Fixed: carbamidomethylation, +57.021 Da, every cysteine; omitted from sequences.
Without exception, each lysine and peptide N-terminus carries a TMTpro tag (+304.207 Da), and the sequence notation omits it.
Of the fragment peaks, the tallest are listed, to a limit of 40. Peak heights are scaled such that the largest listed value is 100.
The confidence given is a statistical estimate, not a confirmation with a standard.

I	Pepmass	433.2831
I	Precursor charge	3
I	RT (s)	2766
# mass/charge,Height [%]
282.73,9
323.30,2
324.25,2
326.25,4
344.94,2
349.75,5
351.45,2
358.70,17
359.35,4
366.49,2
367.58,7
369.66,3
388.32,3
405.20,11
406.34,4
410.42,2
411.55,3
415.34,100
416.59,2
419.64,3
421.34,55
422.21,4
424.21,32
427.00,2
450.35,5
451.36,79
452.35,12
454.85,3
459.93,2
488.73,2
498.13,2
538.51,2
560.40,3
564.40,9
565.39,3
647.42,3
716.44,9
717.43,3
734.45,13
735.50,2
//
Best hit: AIASSLK, 99%
Modifications: only the fixed ones
Elemental formula: C46[13C]14H106N10[15N]4O16
Theoretical neutral mass: 1296.8262 Da
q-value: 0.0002
Taxon: Homo sapiens
Peak identities:
282.73 → y2(2+)
324.25 → b4(2+)
326.25 → y3(2+)
358.70 → b5-H2O(2+)
405.20 → y5(2+)
415.34 → b6-H2O(2+)
424.21 → b6(2+)
451.36 → y1
452.35 → y1+i
560.40 → b3
564.40 → y2
565.39 → y2+i
647.42 → b4
716.44 → b5-H2O
717.43 → b5-H2O+i
734.45 → b5
735.50 → b5+i

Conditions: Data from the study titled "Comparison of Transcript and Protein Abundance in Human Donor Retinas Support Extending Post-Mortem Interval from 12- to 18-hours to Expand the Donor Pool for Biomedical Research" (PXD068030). The sample was obtained from Homo sapiens. Experimental condition: material: retina (macular punch inferior to fovea); mixed in multiplex: post-mortem interval 12 h and 18 h, 7 donors; fraction: high pH fraction 29% acetonitrile. Proteolysis was carried out with trypsin. Measured on Orbitrap Eclipse (CID). MS2 resolution: low (0.5 m/z tolerance).